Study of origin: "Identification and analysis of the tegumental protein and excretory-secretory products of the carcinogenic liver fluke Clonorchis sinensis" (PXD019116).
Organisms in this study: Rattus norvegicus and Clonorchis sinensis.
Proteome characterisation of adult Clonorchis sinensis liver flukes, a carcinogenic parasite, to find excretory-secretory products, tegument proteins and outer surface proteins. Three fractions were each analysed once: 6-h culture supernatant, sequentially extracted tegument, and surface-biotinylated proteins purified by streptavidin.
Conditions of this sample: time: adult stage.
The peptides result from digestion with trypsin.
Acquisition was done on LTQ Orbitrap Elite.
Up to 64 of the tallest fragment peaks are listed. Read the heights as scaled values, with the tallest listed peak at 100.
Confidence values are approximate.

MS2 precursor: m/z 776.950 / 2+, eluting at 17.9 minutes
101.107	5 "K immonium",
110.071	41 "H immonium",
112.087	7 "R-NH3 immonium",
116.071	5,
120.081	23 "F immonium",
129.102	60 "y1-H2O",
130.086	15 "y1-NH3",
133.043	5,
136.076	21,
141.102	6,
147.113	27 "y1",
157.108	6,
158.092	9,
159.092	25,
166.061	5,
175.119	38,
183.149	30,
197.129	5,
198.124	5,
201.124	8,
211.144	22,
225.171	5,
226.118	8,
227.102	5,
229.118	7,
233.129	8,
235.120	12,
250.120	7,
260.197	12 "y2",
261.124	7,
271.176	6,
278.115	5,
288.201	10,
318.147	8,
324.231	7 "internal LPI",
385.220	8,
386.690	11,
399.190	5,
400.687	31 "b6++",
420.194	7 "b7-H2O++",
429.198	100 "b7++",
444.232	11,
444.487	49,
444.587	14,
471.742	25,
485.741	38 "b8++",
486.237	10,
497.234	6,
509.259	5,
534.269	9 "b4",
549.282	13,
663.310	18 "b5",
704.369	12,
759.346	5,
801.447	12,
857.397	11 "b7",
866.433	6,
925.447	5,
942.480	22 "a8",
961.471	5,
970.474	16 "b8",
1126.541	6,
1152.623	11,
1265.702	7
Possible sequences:
- RFTEEHGLPIILK [99%]
Mods: none; Formula: C72H117N19O19; Calculated mass: 1551.8773 Da; Matched intensity: 47%; Order taken from the database: R1-E4, P9-I11